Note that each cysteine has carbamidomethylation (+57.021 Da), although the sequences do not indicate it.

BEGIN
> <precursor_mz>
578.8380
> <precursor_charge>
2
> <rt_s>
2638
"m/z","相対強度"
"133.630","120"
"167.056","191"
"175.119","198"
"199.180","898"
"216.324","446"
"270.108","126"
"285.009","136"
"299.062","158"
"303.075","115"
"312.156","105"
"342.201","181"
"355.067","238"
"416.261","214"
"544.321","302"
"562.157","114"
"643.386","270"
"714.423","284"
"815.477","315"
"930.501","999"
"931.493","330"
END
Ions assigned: y8 = 930.50 | a2 = 199.18 | y7 = 815.48 | y4 = 544.32 | y6 = 714.42 | y5 = 643.39 | y3 = 416.26 | y1 = 175.12 | b3 = 342.20
Assignment: LIDTAVQQIR
Reliability: 0.99
Modifications: none
Error: +0.2 ppm
Species: Aspergillus fumigatus
Residues whose order the peaks leave open: Q8-I9

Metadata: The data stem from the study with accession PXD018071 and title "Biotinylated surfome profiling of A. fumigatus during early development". Sample organism: Aspergillus fumigatus CEA10. Surface biotinylation, bead disruption, PBS then SDS extraction, streptavidin enrichment, trypsin/Lys-C digestion, nanoLC Q Exactive HF data-dependent MS2 (Top15), two analytical replicates. Sample conditions: strain: CEA10; extract: SDS buffer extract. Protease used: trypsin. Source instrument: Q Exactive HF.